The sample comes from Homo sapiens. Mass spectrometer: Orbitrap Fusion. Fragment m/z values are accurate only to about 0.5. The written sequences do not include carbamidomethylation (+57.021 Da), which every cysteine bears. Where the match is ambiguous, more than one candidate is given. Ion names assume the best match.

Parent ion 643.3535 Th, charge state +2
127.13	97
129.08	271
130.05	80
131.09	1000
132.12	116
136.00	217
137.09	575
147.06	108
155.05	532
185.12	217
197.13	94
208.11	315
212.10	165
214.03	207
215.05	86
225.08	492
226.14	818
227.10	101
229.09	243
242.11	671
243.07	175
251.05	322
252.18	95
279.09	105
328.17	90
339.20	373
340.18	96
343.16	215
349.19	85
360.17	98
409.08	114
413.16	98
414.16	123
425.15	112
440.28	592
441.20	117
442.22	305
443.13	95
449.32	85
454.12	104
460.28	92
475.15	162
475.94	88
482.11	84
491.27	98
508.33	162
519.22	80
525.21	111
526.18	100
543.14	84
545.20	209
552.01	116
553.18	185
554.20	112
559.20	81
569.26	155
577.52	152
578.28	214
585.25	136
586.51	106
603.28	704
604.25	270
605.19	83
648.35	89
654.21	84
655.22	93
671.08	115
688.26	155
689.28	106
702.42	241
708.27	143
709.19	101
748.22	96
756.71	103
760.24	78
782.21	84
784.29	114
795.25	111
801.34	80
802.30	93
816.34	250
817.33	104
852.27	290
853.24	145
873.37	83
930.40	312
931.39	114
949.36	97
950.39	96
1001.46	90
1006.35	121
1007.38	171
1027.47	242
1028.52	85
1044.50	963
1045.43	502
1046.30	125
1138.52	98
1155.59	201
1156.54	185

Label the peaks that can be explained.
155.05 (y1 +K(+8.01)), 226.14 (y2 +A), 339.20 (y3 +I), 440.28 (y4 +T), 603.28 (y5 +Y), 702.42 (y6 +V), 816.34 (y7 +N), 930.40 (y8 +N), 1044.50 (y9 +N), 242.11 (b2 +LQ), 137.09 (y1-H2O), 208.11 (y2-H2O), 585.25 (y5-H2O), 1027.47 (y9-NH3), 225.08 (b2-NH3), 214.03 (a2), 328.17 (a3), 442.22 (a4), 136.00 (imm(Y)), 441.20 (y4 13C), 604.25 (y5 13C), 817.33 (y7 13C), 931.39 (y8 13C), 1028.52 (y9-NH3 13C), 1045.43 (y9 13C)

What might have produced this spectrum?
LQNNNVYTIAK(+8.01) - very strong

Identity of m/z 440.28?
m/z 440.28 = y4; the last 4 residues (TIAK), charge 1+.

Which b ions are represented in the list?
b2.

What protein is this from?
AP-2 complex subunit beta (AP2B1, P63010), residues 868 to 878.